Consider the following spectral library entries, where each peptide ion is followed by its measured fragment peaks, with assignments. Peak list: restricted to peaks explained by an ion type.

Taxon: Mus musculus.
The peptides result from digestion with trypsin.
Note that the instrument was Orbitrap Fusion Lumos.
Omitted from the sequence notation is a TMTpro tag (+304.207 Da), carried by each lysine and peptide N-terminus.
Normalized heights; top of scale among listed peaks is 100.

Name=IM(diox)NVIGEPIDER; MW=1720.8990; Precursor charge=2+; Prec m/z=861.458
Peak m/z,rel_int,Annotation
158.09,3,y1-NH3
175.12,24,y1
287.14,3,y2-NH3
304.16,100,y2
305.21,16,cleaved tag
326.17,7,int PID
390.30,11,a1
418.30,13,b1
419.19,4,y3
581.33,5,b2
612.30,7,y5-NH3
629.32,32,y5
667.38,4,a3
695.37,13,b3
766.45,12,a4
794.44,13,b4
815.39,11,y7
852.95,9,prec-NH3++
907.52,12,b5
928.47,7,y8
964.54,4,b6
1027.54,5,y9
1065.59,4,a7
1093.59,19,b7
1141.59,3,y10
1304.61,12,y11
1418.74,9,b10
//
Posterior probability: 0.90

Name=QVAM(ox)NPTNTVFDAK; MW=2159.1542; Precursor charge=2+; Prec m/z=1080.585
Peak m/z,rel_int,Annotation
305.21,31,cleaved tag
405.28,25,a1
414.20,7,int PTNT
433.27,100,b1
451.32,63,y1
504.35,27,a2
522.36,91,y2
532.34,67,b2
603.38,68,b3
637.39,39,y3
686.42,26,b4-CH4SO
750.41,24,b4
784.45,59,y4
800.46,71,b5-CH4SO
836.46,7,a5
864.46,30,b5
883.52,22,y5
984.57,23,y6
1062.56,18,b7
1072.08,7,prec-NH3++
1098.61,21,y7
1277.65,8,b9
1278.70,12,y9-H2O
1296.71,50,y9
1312.73,9,b10-CH4SO
1557.79,8,y11
1574.81,11,b12-CH4SO
1645.85,8,b13-CH4SO
//
Posterior probability: 0.99

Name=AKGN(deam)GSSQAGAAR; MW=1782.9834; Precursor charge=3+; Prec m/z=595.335
Peak m/z,rel_int,Annotation
158.09,17,y1-NH3
175.12,100,y1
229.13,10,y2-NH3
305.21,35,cleaved tag
374.21,17,y4
376.25,21,b1
404.78,13,b2++
428.23,10,y5-NH3
445.25,16,y5
562.83,11,b6++
573.31,11,y6
670.38,13,b8++
734.41,17,b10++
901.41,17,y10-H2O
919.42,35,y10
976.44,36,y11
980.60,71,b4
1408.74,13,y12
//
Posterior probability: 0.98

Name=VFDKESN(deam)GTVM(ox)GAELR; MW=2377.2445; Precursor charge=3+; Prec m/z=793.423
Peak m/z,rel_int,Annotation
158.09,5,y1-NH3
175.12,27,y1
271.18,6,y2-NH3
288.20,42,y2
305.21,15,cleaved tag
376.29,16,a1
404.28,30,b1
545.30,11,y5
551.35,7,b2
628.34,7,y6-CH4SO
727.41,4,y7-CH4SO
764.41,5,int DKES
772.09,24,prec-CH4SO+++
828.46,3,y8-CH4SO
949.48,22,y9
1000.50,13,y10-CH4SO
1087.54,11,y11-CH4SO
1098.68,4,b4
1216.58,4,y12-CH4SO
1227.72,7,b5
1314.75,6,b6
1401.78,10,a7
1429.78,28,b7
1569.83,13,b9-H2O
1648.88,9,y13-CH4SO
1769.95,100,b11-CH4SO
1974.98,3,y15
//
Posterior probability: 0.99